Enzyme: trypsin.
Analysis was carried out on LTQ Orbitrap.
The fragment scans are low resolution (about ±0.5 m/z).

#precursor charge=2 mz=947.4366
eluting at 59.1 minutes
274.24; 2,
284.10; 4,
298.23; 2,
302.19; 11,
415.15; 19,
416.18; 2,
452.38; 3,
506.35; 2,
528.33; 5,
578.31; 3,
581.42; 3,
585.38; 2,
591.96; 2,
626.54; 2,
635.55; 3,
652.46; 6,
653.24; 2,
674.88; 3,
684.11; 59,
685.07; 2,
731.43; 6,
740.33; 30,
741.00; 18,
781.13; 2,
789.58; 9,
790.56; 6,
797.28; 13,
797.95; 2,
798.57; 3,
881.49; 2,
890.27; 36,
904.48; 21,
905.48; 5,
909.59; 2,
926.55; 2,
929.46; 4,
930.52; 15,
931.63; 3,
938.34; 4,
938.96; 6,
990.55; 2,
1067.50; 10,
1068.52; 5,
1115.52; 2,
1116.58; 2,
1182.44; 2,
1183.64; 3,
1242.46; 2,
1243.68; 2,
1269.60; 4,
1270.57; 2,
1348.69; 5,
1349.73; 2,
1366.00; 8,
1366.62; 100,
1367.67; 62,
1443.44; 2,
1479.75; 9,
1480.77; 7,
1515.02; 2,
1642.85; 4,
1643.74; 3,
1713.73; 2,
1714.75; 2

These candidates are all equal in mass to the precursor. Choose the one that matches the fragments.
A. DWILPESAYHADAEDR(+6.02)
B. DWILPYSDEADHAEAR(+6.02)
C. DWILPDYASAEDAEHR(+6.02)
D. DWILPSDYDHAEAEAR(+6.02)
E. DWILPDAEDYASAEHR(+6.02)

(D)
Number of matched b and y ions: 12 for A, 16 for B, 12 for C, 23 for D and 12 for E.

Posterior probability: 0.99
Interpreted peaks:
| m/z | ion |
|---|---|
| 274.24 | a2+ |
| 284.10 | b2-H2O+ |
| 302.19 | b2+ |
| 415.15 | b3+ |
| 416.18 | b3+ M+1 |
| 452.38 | y4+ |
| 528.33 | b4+ |
| 581.42 | y5+ |
| 652.46 | y6+ |
| 674.88 | y12-H2O++ |
| 684.11 | y12++ |
| 731.43 | y13-H2O++ |
| 740.33 | y13++ |
| 789.58 | y7+ |
| 790.56 | y7+ M+1 |
| 797.28 | y14++ |
| 890.27 | y15++ |
| 904.48 | y8+ |
| 905.48 | y8+ M+1 |
| 990.55 | b8+ |
| 1067.50 | y9+ |
| 1068.52 | y9+ M+1 |
| 1242.46 | b10+ |
| 1269.60 | y11+ |
| 1270.57 | y11+ M+1 |
| 1348.69 | y12-H2O+ |
| 1349.73 | y12-H2O+ M+1 |
| 1366.62 | y12+ |
| 1367.67 | y12+ M+1 |
| 1479.75 | y13+ |
| 1480.77 | y13+ M+1 |
| 1642.85 | b14+ |
| 1643.74 | b14+ M+1 |
| 1713.73 | b15+ |
| 1714.75 | b15+ M+1 |